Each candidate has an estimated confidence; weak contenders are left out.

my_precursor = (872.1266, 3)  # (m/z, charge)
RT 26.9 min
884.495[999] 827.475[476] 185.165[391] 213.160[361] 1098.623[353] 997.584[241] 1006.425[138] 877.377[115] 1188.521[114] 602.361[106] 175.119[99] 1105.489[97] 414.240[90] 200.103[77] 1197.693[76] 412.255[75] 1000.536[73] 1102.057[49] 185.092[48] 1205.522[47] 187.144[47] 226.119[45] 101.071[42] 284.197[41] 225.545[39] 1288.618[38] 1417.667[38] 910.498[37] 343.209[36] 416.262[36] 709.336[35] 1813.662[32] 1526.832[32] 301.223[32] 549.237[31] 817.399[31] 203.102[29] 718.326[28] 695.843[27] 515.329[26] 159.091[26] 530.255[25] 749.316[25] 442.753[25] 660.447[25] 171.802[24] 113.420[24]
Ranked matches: {"VIAQPENHAEAQEVTIGPQSVAVAR": "99%"}
Chemical formula: C112H184N34O38
Cleavages seen: 13 of 24
Measured neutral mass: 2613.358 Da
Residues the ladder does not order: V1-I2, P5-Q12, P18-Q19, A22-A24
Ion assignments:
884.495[999](y9+) 827.475[476](y8+) 185.165[391](a2+) 213.160[361](b2+) 1098.623[353](y11+) 997.584[241](y10+) 1006.425[138](unknown) 877.377[115](unknown) 1188.521[114](unknown) 602.361[106](y6+) 175.119[99](y1+) 1105.489[97](unknown) 414.240[90](y8++) 200.103[77](int(AQ)) 1197.693[76](y12+) 412.255[75](b4+) 1000.536[73](unknown) 1102.057[49](y21++) 185.092[48](unknown) 1205.522[47](unknown) 187.144[47](unknown) 226.119[45](int(QP)) 101.071[42](imm Q) 284.197[41](b3+) 225.545[39](unknown) 1288.618[38](b12+) 1417.667[38](b13+) 910.498[37](unknown) 343.209[36](unknown) 416.262[36](y4+) 709.336[35](b13++) 1813.662[32](unknown) 1526.832[32](unknown) 301.223[32](unknown) 549.237[31](int(PENHA)) 817.399[31](unknown) 203.102[29](unknown) 718.326[28](unknown) 695.843[27](unknown) 515.329[26](y5+) 159.091[26](unknown) 530.255[25](unknown) 749.316[25](unknown) 442.753[25](y9++) 660.447[25](unknown) 171.802[24](unknown) 113.420[24](unknown)

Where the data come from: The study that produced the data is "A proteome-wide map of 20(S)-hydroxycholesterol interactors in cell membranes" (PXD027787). Material from Mus musculus was analysed. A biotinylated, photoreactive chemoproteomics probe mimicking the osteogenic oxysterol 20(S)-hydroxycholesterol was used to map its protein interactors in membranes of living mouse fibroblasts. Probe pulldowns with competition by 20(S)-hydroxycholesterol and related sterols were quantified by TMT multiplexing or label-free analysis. The sample: strain: NIH3T3; material: cell lysate; extract: biotinylated 20(S)-hydroxycholesterol probe pulldown. The digest was prepared with trypsin. Tandem mass spectra were obtained by HCD.